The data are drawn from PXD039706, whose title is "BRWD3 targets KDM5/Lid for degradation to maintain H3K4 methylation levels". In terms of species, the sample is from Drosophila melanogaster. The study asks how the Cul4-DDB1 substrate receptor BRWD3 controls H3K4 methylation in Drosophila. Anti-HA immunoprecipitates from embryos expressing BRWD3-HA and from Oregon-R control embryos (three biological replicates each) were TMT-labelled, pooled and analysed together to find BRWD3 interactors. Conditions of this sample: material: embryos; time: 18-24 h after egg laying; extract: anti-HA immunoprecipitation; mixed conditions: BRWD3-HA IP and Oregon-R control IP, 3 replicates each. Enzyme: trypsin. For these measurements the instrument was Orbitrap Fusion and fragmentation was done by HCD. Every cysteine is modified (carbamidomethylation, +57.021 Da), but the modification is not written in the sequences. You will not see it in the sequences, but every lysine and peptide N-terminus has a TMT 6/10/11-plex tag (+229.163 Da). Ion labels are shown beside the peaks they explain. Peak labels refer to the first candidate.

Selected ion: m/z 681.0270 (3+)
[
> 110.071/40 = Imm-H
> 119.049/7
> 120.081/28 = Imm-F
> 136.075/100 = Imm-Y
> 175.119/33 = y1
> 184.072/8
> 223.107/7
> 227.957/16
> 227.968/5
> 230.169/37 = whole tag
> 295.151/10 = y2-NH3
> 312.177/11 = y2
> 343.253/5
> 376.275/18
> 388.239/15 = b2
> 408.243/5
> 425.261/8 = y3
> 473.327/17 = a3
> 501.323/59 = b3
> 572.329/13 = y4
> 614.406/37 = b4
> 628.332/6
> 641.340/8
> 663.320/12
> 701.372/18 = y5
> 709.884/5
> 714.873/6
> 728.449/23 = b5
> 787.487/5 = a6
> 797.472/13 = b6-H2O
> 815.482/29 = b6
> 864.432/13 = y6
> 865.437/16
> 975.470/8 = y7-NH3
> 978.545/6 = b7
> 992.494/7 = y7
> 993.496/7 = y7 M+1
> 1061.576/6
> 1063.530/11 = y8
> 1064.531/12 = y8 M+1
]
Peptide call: TGLINSYAQYEFLHR (0.99)
Precursor mass error: -2.0 ppm; Backbone bonds with an ion: 13 of 14; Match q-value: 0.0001; Order taken from the database: T1-G2